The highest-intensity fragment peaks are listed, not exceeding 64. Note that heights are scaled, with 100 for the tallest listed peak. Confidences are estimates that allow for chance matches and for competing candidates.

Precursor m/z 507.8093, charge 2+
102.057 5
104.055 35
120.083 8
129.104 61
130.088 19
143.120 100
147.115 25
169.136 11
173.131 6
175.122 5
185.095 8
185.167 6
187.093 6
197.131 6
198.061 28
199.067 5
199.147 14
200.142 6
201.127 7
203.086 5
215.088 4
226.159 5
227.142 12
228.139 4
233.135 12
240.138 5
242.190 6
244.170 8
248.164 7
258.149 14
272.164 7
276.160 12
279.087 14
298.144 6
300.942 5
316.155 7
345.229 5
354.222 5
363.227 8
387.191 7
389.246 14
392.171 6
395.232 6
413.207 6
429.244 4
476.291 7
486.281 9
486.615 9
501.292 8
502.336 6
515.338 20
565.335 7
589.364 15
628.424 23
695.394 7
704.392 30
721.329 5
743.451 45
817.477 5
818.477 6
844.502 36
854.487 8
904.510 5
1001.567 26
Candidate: [Carbamidomethyl]-LTDLGLGLR, strong
PTMs: carbamidomethylation on the N-terminus
Calculated mass: 1013.5869 Da
Matched intensity: 32%
Cleavages seen: 6 of 8
From protein: DNA-directed RNA polymerase subunit alpha (rpoA, A0A1D2KUK9)
Residues whose order the peaks leave open: G5-L6, G7-L8
Matched peaks: y1+ = 175.122; y3+ = 345.229; y5+ = 515.338; y6+ = 628.424; y7+ = 743.451; y8+ = 844.502; b2+ = 272.164; b3+ = 387.191; y7-H2O++ = 363.227; a1+ = 143.120; a2+ = 244.170; int GLG = 228.139

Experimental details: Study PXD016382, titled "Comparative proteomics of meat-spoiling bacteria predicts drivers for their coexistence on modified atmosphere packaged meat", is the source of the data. Sample details: material: bacterial cells; medium: meat simulation medium; time: exponential growth phase. Digestion: trypsin. Fragmentation by HCD; spectra measured on Q Exactive HF-X.